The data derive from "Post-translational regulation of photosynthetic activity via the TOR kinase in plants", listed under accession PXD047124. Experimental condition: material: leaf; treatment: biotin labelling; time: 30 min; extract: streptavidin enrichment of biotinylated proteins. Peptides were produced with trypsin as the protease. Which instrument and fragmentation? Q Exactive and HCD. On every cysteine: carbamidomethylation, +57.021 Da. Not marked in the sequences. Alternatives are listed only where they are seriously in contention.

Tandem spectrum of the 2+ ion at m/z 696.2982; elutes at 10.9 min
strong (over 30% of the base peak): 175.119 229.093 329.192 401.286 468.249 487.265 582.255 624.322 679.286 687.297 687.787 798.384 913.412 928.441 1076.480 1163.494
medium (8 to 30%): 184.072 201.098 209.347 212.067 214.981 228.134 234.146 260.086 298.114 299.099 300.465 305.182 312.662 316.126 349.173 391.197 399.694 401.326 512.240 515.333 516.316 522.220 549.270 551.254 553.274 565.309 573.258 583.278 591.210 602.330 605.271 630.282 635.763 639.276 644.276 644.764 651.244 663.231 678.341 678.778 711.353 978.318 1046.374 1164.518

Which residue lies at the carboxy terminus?
Arginine, written R.

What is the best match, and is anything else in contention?
NNSYDSSHGTPGR (very high)

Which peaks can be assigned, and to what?
175.12  y1+
201.10  a2+
212.07  b2-NH3+
229.09  b2+
298.11  b3-H2O+
299.10  b3-NH3+
312.66  y6++
316.13  b3+
329.19  y3+
399.69  y8++
487.27  y5+
573.26  y11-H2O++
582.26  y11++
624.32  y6+
630.28  y12-H2O++
639.28  y12++
663.23  b6-H2O+
687.30  parent-H2O++
687.79  parent-NH3++
711.35  y7+
798.38  y8+
913.41  y9+
1046.37  b10-NH3+
1076.48  y10+
1163.49  y11+

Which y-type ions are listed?
y1, y3, y5, y6, y7, y8, y9, y10, y11 and y12.

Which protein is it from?
RPM1-interacting protein 4-like isoform X1 (LOC104247053, A0A1U7YDU0, Nicotiana sylvestris), residues 166 to 178; number of other genes with the same peptide: 3.

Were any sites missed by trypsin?
It has none.

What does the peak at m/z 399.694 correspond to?
Peak at m/z 399.694, assigned y8++: the last 8 residues (SSHGTPGR), charge 2+.